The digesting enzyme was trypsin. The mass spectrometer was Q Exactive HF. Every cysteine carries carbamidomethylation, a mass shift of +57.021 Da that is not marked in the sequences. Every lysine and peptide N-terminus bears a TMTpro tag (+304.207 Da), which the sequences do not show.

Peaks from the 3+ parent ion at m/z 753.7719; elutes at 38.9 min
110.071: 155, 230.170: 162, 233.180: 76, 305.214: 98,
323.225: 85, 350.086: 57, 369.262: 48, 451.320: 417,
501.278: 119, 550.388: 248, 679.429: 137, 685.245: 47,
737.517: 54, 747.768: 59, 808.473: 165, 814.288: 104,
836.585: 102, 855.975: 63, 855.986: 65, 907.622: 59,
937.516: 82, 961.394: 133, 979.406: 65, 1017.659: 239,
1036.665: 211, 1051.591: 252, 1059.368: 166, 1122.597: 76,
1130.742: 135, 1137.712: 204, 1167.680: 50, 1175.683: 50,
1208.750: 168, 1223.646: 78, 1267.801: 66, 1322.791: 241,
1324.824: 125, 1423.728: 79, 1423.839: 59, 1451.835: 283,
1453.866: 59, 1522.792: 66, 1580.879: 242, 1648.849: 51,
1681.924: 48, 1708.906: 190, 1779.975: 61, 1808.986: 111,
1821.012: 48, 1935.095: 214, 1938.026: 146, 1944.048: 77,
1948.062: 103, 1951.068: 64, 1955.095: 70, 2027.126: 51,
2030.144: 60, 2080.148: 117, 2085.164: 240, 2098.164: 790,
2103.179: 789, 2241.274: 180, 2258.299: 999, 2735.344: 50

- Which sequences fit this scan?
  KVAETANEEEVK, probability 99%

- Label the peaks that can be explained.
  [(305.214, "whole tag"), (369.262, "b1^2"), (451.320, "y1"), (550.388, "y2"), (679.429, "y3"), (737.517, "b1"), (747.768, "p-H2O^3"), (808.473, "y4"), (836.585, "b2"), (907.622, "b3"), (937.516, "y5"), (1036.665, "b4"), (1122.597, "y7"), (1137.712, "b5"), (1208.750, "b6"), (1223.646, "y8"), (1322.791, "b7"), (1423.728, "y10"), (1423.839, "a8"), (1451.835, "b8"), (1522.792, "y11"), (1580.879, "b9"), (1808.986, "b11")]

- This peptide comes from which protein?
  ATP-binding cassette sub-family E member 1 (Abce1, A6IYH8), residues 332 to 343.

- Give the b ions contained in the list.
  b1, b2, b3, b4, b5, b6, b7, b8, b9 and b11.

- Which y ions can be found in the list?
  y1, y2, y3, y4, y5, y7, y8, y10 and y11.